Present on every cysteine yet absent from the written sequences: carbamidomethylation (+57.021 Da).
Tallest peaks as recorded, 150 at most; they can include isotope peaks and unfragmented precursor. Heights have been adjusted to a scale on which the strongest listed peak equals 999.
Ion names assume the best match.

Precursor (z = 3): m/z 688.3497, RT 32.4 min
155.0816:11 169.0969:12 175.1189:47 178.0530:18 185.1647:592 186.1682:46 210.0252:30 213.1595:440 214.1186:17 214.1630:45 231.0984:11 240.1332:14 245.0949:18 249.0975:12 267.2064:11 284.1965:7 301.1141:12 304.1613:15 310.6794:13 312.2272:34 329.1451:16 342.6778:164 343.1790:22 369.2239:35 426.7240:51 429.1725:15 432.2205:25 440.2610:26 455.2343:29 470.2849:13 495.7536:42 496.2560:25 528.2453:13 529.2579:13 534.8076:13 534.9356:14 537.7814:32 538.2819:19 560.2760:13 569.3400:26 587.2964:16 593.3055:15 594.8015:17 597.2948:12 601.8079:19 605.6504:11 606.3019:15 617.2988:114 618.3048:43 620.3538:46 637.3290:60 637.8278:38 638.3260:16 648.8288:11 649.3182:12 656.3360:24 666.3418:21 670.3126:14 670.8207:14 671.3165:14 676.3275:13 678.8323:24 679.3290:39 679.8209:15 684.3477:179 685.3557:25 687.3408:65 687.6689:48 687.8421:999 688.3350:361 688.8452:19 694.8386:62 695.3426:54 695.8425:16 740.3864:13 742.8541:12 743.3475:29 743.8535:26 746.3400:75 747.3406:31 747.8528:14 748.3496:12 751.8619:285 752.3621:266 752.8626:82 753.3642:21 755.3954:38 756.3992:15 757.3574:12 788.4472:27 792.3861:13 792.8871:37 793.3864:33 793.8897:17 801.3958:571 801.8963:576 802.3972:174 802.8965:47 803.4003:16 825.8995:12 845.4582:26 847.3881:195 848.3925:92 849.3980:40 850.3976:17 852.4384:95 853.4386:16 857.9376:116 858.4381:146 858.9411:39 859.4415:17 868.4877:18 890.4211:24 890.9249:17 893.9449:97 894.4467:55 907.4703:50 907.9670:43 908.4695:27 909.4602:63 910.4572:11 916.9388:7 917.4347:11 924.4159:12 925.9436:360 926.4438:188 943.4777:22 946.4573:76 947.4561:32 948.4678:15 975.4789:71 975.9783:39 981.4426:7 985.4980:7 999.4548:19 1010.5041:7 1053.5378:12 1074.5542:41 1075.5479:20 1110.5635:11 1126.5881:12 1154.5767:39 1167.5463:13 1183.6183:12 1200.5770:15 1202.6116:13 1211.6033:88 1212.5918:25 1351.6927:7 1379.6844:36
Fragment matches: 175.1189: y1 +R; 369.2239: y3 +PP; 440.2610: y4 +A; 587.2964: y5 +M[+15.9949]; 684.3477: y6 +P; 342.6778: y6^2; 852.4384: y8 +PA; 426.7240: y8^2; 909.4602: y9 +G; 455.2343: y9^2; 1010.5041: y10 +T; 747.8528: y15^2; 825.8995: y16^2 +R; 890.4211: y17^2 +E; 925.9436: y18^2 +A; 975.4789: y19^2 +V; 213.1595: b2 +IV; 284.1965: b3 +A; 569.3400: b5 +ER; 1053.5378: b10; 1154.5767: b11 +T; 1211.6033: b12 +G; 606.3019: b12^2; 1379.6844: b14 +PA; 620.3538: y6-64; 310.6794: y6-64^2; 845.4582: y9-64; 893.9449: y18-64^2; 916.9388: y18-18^2; 917.4347: y18-17^2; 943.4777: y19-64^2; 597.2948: b12-18^2; 185.1647: a2; 1126.5881: a11; 1351.6927: a14; 155.0816: internal PG; 169.0969: internal PA; 245.0949: internal PM[+15.9949]; 186.1682: a2+i; 214.1630: b2+i; 343.1790: y6^2+i; 685.3557: y6+i; 748.3496: y15^2+i; 853.4386: y8+i; 890.9249: y17^2+i; 894.4467: y18-64^2+i; 910.4572: y9+i; 926.4438: y18^2+i; 975.9783: y19^2+i
What it could be:
* IVAERPGTNS[+27.9949]TGPAPM[+15.9949]APPR (likely)
* IVAERPGT[+27.9949]NSTGPAPM[+15.9949]APPR (unlikely)
* IVAERPGTNST[+27.9949]GPAPM[+15.9949]APPR (unlikely)
Observed mass: 2062.027 Da

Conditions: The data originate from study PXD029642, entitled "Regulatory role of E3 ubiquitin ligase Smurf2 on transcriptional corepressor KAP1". The sample was prepared from Homo sapiens. Sample details: strain: HEK293T; material: cells; genotype: FLAG-KAP1 overexpression. Cleavage enzyme: trypsin. Recorded with HCD fragmentation (instrument: Q Exactive).